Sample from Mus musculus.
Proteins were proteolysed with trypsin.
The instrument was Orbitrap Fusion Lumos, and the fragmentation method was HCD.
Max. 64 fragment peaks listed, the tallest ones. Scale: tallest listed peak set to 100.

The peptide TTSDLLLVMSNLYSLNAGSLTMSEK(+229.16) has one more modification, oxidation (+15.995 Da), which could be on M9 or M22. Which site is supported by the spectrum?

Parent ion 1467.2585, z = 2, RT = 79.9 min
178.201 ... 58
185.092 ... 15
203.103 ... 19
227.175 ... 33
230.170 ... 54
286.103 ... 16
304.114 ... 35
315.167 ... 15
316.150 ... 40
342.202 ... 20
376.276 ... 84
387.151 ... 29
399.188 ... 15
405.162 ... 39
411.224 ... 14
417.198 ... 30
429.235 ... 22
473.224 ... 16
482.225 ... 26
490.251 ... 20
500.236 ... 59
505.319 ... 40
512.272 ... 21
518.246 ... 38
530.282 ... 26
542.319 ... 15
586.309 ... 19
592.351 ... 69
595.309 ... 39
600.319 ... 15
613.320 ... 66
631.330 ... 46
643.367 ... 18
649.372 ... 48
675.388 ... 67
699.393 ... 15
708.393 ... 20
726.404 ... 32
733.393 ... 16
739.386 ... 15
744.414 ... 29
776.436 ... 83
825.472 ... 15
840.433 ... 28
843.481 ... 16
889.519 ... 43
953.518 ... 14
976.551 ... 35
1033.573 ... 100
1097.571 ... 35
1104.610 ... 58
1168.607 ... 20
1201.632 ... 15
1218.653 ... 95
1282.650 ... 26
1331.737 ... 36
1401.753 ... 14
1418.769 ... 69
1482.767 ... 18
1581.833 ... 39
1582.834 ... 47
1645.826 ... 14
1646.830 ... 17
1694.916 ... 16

TTSDLLLVMSNLYSLNAGSLTM(+15.99)SEK(+229.16), modified at M22. Compatible with y5 at 840.433, y8 at 1097.571 and y10 at 1282.650: M22. Not compatible: M9.

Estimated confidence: very strong
Fragment assignments: {"1033.573": "y8-CH4SO", "1218.653": "y10-CH4SO", "376.276": "y1", "776.436": "y5-CH4SO", "592.351": "y3", "1418.769": "y12-CH4SO", "675.388": "y4-CH4SO", "613.320": "b6-H2O", "500.236": "b5-H2O", "1104.610": "y9-CH4SO", "230.170": "intact tag", "1582.834": "y13-CH4SO isotope", "631.330": "b6", "889.519": "y6-CH4SO", "316.150": "int SDL", "505.319": "y2", "1581.833": "y13-CH4SO", "405.162": "b4", "518.246": "b5", "1331.737": "y11-CH4SO", "304.114": "int TSD", "976.551": "y7-CH4SO", "1097.571": "y8", "726.404": "b7-H2O", "417.198": "int TSDL", "387.151": "b4-H2O", "744.414": "b7", "840.433": "y5", "1282.650": "y10", "429.235": "int SDLL", "490.251": "a5", "1168.607": "y9", "342.202": "int DLL", "203.103": "b2", "1482.767": "y12", "1646.830": "y13 isotope", "286.103": "int TSD-H2O", "1694.916": "y14-CH4SO", "843.481": "b8", "825.472": "b8-H2O", "315.167": "int SNL", "739.386": "y4", "185.092": "b2-H2O", "1645.826": "y13", "953.518": "y6"}